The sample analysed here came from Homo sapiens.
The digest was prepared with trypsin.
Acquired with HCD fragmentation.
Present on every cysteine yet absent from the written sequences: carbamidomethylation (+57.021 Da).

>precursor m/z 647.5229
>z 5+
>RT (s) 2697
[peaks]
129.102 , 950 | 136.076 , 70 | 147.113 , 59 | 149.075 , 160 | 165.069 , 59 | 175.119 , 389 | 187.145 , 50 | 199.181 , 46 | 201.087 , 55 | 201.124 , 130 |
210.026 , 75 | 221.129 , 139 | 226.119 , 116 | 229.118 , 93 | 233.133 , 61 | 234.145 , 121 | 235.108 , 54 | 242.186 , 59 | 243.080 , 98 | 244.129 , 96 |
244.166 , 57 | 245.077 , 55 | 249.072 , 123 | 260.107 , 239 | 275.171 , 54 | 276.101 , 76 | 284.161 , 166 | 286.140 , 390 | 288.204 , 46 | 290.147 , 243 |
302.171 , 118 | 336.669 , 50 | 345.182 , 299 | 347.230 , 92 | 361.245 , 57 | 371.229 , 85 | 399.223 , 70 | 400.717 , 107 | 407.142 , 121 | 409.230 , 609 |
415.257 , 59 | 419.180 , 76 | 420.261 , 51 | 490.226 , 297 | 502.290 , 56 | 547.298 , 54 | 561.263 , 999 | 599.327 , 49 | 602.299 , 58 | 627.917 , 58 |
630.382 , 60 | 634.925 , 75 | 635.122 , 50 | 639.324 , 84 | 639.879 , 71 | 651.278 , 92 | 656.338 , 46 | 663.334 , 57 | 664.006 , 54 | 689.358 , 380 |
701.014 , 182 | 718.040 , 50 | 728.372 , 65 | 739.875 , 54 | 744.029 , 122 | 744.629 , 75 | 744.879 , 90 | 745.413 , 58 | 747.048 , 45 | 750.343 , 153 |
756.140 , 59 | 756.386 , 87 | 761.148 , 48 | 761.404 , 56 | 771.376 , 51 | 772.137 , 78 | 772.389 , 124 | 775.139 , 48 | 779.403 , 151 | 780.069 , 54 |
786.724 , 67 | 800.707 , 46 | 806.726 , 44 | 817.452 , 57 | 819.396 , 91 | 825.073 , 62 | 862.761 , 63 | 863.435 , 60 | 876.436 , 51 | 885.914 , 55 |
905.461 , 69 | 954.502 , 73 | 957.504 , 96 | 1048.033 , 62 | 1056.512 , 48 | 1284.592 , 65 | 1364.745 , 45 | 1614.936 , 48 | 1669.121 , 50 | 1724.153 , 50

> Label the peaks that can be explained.
175.119 y1, 201.087 int(AE), 201.124 int(LD-28), 229.118 int(LD), 242.186 int(LK), 243.080 b2-17, 244.129 int(DK), 245.077 int(ED), 260.107 b2, 276.101 int(QM(ox)), 290.147 y2, 336.669 y6-17^2, 345.182 y6^2, 400.717 y7-17^2, 407.142 b3, 409.230 y7^2, 490.226 y4, 561.263 y5, 602.299 y11^2, 639.324 y17^3, 689.358 y6, 701.014 y19^3, 744.029 y20^3, 761.404 b6, 786.724 y21^3, 817.452 y7, 825.073 y22^3, 862.761 y23^3, 876.436 b7, 905.461 y24^3

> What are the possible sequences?
1. MQM(ox)LKLDKENALDRAEQAEADKKAAEDR (90%)
2. M(ox)QMLKLDKENALDRAEQAEADKKAAEDR (5%)
The fragments leave the site open.

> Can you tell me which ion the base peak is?
Peak at m/z 561.263, assigned y5: the last 5 residues (AAEDR), charge 1+.

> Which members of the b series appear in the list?
b2, b3, b6 and b7.